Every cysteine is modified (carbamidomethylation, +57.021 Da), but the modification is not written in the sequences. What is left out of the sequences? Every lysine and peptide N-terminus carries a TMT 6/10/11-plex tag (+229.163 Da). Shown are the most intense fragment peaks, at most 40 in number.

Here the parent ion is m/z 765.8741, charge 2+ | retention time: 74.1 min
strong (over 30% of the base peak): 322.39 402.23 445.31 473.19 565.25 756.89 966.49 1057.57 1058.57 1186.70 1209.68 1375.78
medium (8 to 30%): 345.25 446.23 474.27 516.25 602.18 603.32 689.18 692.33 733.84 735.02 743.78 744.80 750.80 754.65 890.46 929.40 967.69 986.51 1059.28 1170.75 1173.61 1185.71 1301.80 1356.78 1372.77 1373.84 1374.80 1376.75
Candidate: QSASTFDQDFR
Confidence: firm
Taxon: Paratrimastix pyriformis
Neutral mass: 1529.734 Da
Ion assignments: 322.39: y2; 565.25: y4; 1173.61: y10; 445.31: b2; 516.25: b3; 966.49: b7; 1209.68: b9; 1356.78: b10; 756.89: precursor-H2O++; 446.23: b2 isotope

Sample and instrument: This sample is of Paratrimastix pyriformis origin. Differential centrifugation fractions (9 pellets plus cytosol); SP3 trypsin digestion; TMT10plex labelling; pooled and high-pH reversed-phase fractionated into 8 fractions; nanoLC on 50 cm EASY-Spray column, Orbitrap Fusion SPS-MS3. Conditions of this sample: material: cells; tmt channels: differential centrifugation subcellular fractions (LOPIT). The protein sample was treated with trypsin for digestion. Precursors were fragmented using CID; instrument: Orbitrap Fusion. Fragment m/z values are accurate only to about 0.5.